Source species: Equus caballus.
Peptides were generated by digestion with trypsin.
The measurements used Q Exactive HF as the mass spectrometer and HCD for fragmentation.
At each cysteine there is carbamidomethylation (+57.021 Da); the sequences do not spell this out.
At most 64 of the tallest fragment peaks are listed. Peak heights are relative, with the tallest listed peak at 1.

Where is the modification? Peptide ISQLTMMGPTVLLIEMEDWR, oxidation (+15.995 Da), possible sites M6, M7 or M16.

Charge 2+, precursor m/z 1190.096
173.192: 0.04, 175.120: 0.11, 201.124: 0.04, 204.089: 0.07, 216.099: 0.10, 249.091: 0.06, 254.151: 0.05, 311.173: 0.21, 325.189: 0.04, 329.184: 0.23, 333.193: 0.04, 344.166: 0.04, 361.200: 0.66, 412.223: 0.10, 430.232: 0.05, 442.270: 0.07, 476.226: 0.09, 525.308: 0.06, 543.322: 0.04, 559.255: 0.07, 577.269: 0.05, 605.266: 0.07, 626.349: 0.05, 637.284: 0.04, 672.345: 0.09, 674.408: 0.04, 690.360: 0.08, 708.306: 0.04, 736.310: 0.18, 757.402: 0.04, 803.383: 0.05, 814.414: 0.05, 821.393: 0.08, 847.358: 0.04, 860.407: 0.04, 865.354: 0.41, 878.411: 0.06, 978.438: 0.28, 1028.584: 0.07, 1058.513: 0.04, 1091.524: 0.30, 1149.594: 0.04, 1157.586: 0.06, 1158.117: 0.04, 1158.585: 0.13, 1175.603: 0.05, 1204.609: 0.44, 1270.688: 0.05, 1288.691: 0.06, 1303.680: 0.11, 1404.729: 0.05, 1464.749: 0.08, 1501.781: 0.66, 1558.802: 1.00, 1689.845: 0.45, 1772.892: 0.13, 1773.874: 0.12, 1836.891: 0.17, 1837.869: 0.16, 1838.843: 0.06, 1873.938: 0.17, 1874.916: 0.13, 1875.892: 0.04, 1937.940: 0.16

Localized to M6: ISQLTM[Oxidation]MGPTVLLIEMEDWR. The ions b6 at 690.360 and y14 at 1689.845 fit M6 and not M7. The signal assigned to y12 at 1501.781, y13 at 1558.802 and y14 at 1689.845 is compatible with M6 and not with M16.

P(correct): 0.99
Assignments:
* 175.120 = y1
* 201.124 = b2
* 216.099 = int SQ
* 249.091 = int TM[Oxidation]
* 311.173 = b3-H2O
* 329.184 = b3
* 361.200 = y2
* 430.232 = int SQLT
* 442.270 = b4
* 476.226 = y3
* 525.308 = b5-H2O
* 543.322 = b5
* 605.266 = y4
* 672.345 = b6-H2O
* 690.360 = b6
* 736.310 = y5
* 803.383 = b7-H2O
* 814.414 = b8-CH4SO
* 821.393 = b7
* 860.407 = b8-H2O
* 865.354 = y6
* 878.411 = b8
* 978.438 = y7
* 1058.513 = b10-H2O
* 1091.524 = y8
* 1157.586 = b11-H2O
* 1204.609 = y9
* 1303.680 = y10
* 1404.729 = y11
* 1501.781 = y12
* 1558.802 = y13
* 1689.845 = y14
* 1836.891 = y15
* 1873.938 = y16-CH4SO
* 1937.940 = y16